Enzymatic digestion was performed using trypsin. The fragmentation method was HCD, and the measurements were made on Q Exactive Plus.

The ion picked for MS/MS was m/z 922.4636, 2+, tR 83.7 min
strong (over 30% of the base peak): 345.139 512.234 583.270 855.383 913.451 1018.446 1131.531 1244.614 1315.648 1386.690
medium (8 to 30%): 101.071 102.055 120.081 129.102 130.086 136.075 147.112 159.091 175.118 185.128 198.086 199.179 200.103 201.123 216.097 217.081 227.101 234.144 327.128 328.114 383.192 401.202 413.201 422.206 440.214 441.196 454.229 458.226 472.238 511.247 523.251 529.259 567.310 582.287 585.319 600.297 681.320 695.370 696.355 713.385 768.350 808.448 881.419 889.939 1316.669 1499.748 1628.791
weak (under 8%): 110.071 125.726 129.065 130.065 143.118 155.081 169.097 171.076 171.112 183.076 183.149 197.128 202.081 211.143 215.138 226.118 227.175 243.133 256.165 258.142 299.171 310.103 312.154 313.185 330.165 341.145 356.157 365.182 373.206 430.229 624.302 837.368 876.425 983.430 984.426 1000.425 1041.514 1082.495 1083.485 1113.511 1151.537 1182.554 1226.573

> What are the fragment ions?
101.07 a1; 102.06 E immonium; 129.10 y1-H2O; 130.09 y1-NH3; 136.08 Y immonium; 147.11 y1; 185.13 internal IA; 198.09 b2-H2O; 199.18 internal LL-CO; 215.14 internal EI-CO; 216.10 b2; 217.08 internal SE; 227.18 internal LL; 234.14 y2; 243.13 internal EI; 256.17 internal IAA; 312.15 internal SEI-H2O; 327.13 b3-H2O; 328.11 b3-NH3; 330.17 internal SEI; 345.14 b3; 365.18 y3; 401.20 internal SEIA; 422.21 y4; 430.23 a4; 440.21 b4-H2O; 441.20 b4-NH3; 458.23 b4; 511.25 b5-H2O; 512.23 b5-NH3; 523.25 y5; 529.26 b5; 582.29 b6-H2O; 583.27 b6-NH3; 600.30 b6; 624.30 y6; 681.32 y7; 695.37 b7-H2O; 696.36 b7-NH3; 713.39 b7; 768.35 y8; 808.45 b8-H2O; 837.37 y9-H2O; 855.38 y9; 913.45 prec-H2O^2; 1018.45 y10; 1113.51 y11-H2O; 1131.53 y11; 1244.61 y12; 1315.65 y13; 1386.69 y14

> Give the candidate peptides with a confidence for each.
#1 QSEIAALLYSSGTTGMSK (99%)

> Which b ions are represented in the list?
b2, b3, b4, b5, b6 and b7.

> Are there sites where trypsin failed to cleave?
No, none.

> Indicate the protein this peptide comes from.
4-coumarate--CoA ligase (AXG93_1513s1030, A0A176W9L3), residues 197 to 214.